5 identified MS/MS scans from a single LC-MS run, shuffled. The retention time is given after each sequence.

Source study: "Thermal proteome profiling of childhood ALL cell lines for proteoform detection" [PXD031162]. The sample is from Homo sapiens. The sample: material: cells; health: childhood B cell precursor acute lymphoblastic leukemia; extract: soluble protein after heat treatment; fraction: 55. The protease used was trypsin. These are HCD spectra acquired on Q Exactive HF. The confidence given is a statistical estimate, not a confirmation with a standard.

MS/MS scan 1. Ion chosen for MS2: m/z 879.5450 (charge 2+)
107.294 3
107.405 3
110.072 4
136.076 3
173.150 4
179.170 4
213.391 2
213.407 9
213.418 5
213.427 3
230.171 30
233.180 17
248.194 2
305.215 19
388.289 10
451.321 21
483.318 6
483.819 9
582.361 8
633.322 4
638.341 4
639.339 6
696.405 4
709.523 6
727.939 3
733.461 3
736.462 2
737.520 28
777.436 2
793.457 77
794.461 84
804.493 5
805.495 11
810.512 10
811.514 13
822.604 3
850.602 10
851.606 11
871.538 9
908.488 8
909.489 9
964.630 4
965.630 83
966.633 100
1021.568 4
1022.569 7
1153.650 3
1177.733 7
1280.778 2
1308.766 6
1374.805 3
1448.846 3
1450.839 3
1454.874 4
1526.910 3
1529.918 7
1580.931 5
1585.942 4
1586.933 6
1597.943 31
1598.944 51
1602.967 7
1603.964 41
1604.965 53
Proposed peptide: [TMTpro]-K[TMTpro]IDPNMK[TMTpro] - 0.99
Ions assigned: 305.215 is tag ion | 451.321 is y1 | 582.361 is y2 | 696.405 is y3 | 709.523 is a1 | 737.520 is b1 | 793.457 is y4 | 822.604 is a2 | 850.602 is b2 | 908.488 is y5 | 909.489 is y5 isotope | 965.630 is b3 | 966.633 is b3 isotope | 1021.568 is y6
RT (min): 36.1

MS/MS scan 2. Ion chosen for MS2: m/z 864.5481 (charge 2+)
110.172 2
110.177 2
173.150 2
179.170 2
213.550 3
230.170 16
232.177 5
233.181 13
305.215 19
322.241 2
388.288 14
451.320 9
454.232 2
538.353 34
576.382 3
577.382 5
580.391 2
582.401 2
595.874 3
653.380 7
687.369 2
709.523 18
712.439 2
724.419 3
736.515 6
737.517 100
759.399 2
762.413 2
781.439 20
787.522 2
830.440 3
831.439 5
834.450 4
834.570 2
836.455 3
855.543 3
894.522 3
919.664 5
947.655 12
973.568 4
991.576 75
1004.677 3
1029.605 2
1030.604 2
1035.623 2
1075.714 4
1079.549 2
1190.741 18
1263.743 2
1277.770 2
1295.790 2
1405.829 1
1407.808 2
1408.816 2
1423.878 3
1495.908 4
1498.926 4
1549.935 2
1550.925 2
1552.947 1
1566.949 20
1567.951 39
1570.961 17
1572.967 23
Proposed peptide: [TMTpro]-K[TMTpro]PIGADSK[TMTpro] - 0.99
Ions assigned: 305.215 is tag ion | 451.320 is y1 | 454.232 is internal PIGAD | 538.353 is y2 | 595.874 is b6^2+ | 653.380 is y3 | 709.523 is a1 | 724.419 is y4 | 737.517 is b1 | 781.439 is y5 | 834.570 is b2 | 855.543 is prec-H2O^2+ | 894.522 is y6 | 919.664 is a3 | 947.655 is b3 | 973.568 is y7-H2O | 991.576 is y7 | 1004.677 is b4 | 1075.714 is b5 | 1190.741 is b6 | 1277.770 is b7
RT (min): 30.7

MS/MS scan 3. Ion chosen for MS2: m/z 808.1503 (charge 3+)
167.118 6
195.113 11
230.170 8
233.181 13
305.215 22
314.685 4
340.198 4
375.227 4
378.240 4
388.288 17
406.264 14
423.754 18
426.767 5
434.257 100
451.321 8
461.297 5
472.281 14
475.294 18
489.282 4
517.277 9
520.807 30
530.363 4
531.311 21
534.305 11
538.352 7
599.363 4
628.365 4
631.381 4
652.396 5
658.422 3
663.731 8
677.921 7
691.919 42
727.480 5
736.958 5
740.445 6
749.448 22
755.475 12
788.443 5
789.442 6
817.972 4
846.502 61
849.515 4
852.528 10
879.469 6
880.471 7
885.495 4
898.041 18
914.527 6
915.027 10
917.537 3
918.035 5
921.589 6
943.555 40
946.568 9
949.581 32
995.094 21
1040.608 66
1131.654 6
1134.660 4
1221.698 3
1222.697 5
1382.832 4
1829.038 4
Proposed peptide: [TMTpro]-EPPPPQK[TMTpro]PPPPNSK[TMTpro] - 0.99
Ions assigned: 167.118 is internal PP-CO | 195.113 is internal PP | 305.215 is tag ion | 375.227 is y4^2+ | 406.264 is a1 | 423.754 is y5^2+ | 434.257 is b1 | 451.321 is y1 | 472.281 is y6^2+ | 517.277 is internal PPPPQ | 520.807 is y7^2+ | 530.363 is internal K[TMTpro]P | 531.311 is b2 | 538.352 is y2 | 628.365 is b3 | 631.381 is y12^3+ | 652.396 is y3 | 658.422 is internal PQK[TMTpro] | 663.731 is y13^3+ | 691.919 is b7^2+ | 736.958 is y8^2+ | 740.445 is b8^2+ | 749.448 is y4 | 755.475 is internal PPQK[TMTpro] | 846.502 is y5 | 849.515 is y10^2+ | 852.528 is internal PPPQK[TMTpro] | 898.041 is y11^2+ | 943.555 is y6 | 946.568 is y12^2+ | 949.581 is internal PPPPQK[TMTpro] | 995.094 is y13^2+ | 1040.608 is y7 | 1382.832 is b7
RT (min): 31.8

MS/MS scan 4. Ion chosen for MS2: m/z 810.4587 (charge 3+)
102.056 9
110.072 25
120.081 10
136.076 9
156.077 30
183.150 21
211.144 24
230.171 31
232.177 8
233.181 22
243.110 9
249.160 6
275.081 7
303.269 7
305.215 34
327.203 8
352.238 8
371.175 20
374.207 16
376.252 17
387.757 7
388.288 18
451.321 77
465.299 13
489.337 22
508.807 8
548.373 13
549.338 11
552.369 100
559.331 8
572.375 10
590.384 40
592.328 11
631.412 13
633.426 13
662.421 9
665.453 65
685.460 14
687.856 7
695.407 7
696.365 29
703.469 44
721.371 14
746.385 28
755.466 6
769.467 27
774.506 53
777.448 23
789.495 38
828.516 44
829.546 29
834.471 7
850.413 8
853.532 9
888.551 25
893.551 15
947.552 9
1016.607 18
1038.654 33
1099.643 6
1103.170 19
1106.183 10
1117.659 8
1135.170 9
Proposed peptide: [TMTpro]-AITIANQTNC[Carbamidomethyl]PLYITK[TMTpro] - 0.90
Ions assigned: 136.076 is Y immonium | 183.150 is internal PL-CO | 211.144 is internal PL | 243.110 is internal NQ | 275.081 is internal NC[Carbamidomethyl] | 305.215 is tag ion | 371.175 is internal C[Carbamidomethyl]PL | 374.207 is internal PLY | 376.252 is b1 | 451.321 is y1 | 489.337 is b2 | 552.369 is y2 | 572.375 is b3-H2O | 590.384 is b3 | 665.453 is y3 | 685.460 is b4-H2O | 703.469 is b4 | 774.506 is b5 | 828.516 is y4 | 888.551 is b6 | 1016.607 is b7 | 1038.654 is y6 | 1099.643 is b8-H2O | 1117.659 is b8
RT (min): 58.7

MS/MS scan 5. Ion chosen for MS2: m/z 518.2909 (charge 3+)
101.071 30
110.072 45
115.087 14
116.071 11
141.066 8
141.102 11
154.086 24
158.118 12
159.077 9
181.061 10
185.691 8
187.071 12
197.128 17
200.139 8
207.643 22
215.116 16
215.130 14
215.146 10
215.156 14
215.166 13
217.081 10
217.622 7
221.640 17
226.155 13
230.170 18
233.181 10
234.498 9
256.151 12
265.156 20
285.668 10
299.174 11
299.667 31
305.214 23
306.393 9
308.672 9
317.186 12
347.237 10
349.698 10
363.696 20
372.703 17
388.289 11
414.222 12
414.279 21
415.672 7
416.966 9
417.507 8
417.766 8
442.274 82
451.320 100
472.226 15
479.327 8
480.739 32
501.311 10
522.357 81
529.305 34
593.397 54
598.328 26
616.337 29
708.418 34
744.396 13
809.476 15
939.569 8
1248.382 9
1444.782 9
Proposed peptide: [TMTpro]-HSSQTDAAK[TMTpro] - 0.99
Ions assigned: 101.071 is Q immonium | 110.072 is H immonium | 159.077 is internal DA-CO | 187.071 is internal DA | 217.081 is internal TD | 221.640 is b1^2+ | 256.151 is b2-H2O^2+ | 265.156 is b2^2+ | 299.667 is b3-H2O^2+ | 305.214 is tag ion | 308.672 is b3^2+ | 363.696 is b4-H2O^2+ | 372.703 is b4^2+ | 414.222 is b5-H2O^2+ | 414.279 is a1 | 442.274 is b1 | 451.320 is y1 | 472.226 is b6-NH3^2+ | 480.739 is b6^2+ | 501.311 is a2 | 522.357 is y2 | 529.305 is b2 | 593.397 is y3 | 598.328 is b3-H2O | 616.337 is b3 | 708.418 is y4 | 744.396 is b4 | 809.476 is y5
RT (min): 15.8